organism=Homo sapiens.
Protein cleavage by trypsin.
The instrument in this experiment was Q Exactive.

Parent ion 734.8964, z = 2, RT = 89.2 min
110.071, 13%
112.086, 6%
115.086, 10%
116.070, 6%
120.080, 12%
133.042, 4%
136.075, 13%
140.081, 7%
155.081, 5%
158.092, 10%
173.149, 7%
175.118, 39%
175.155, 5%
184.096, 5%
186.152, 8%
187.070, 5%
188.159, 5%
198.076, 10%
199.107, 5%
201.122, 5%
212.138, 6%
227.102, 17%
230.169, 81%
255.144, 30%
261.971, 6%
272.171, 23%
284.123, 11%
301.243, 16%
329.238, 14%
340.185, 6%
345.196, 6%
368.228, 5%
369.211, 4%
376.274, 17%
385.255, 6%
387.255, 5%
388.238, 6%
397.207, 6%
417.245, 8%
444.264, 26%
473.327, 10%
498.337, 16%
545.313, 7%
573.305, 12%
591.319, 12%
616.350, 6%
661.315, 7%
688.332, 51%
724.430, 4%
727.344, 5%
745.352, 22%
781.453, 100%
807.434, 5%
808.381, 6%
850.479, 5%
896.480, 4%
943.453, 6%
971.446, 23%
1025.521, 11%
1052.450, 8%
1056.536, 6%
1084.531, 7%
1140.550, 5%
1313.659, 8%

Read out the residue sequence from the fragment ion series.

The precursor appears at m/z 734.8964 with charge 2+; its neutral mass is 1467.778 Da.

Here is the y series, read from the C-terminus and starting from water plus a proton (19.018):
y1 175.118: +156.100 = R
y2 272.171: +97.053 = P
y3 385.255: +113.084 = L/I
y4 498.337: +113.082 = L/I
y6 724.430: +226.093 = a gap that fits E + P (order open)
y7 781.453: +57.023 = G
y8 896.480: +115.027 = tentatively D
y9 1025.521: +129.041 = E
y10 1140.550: +115.029 = D
Beyond the last y ion, up to the whole peptide (MH+): 328.24 = V with the terminal +229.16

Reading the b ions from the N-terminus, with a proton (1.007) as the start:
b1 329.238: +328.231 = V with the terminal +229.16
b2 444.264: +115.026 = D
b3 573.305: +129.041 = E
b4 688.332: +115.027 = tentatively D
b5 745.352: +57.020 = G
b7 971.446: +226.094 = a gap that fits E + P (order open)
b8 1084.531: +113.085 = L/I
Last b -> MH+ - H2O (whole peptide): 366.24 = a gap that this step does not resolve

What the steps support is [+229.1629]-VDE(115.027 Da)G(226.094 Da)LLPR; they leave the rest open. Leu and Ile weigh the same, so both are written L.

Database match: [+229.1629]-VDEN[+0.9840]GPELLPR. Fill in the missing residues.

115.027: N[+0.9840], 115.027 by calculation
226.094: PE, 226.095 by calculation
Its calculated mass is 1467.777 Da, and the precursor gives 1467.778.

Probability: 99%
Matched peaks: 175.118 y1; 272.171 y2; 385.255 y3; 498.337 y4; 724.430 y6; 781.453 y7; 896.480 y8; 1025.521 y9; 1140.550 y10; 329.238 b1; 444.264 b2; 573.305 b3; 688.332 b4; 745.352 b5; 971.446 b7; 1084.531 b8; 158.092 y1-17; 255.144 y2-17; 368.228 y3-17; 727.344 b5-18; 301.243 a1; 545.313 a3; 943.453 a7; 1056.536 a8; 155.081 internal-GP; 199.107 internal-PE-28; 227.102 internal-PE; 284.123 internal-GPE; 340.185 internal-PEL; 397.207 internal-GPEL; 112.086 imm R-17; 230.169 tag ion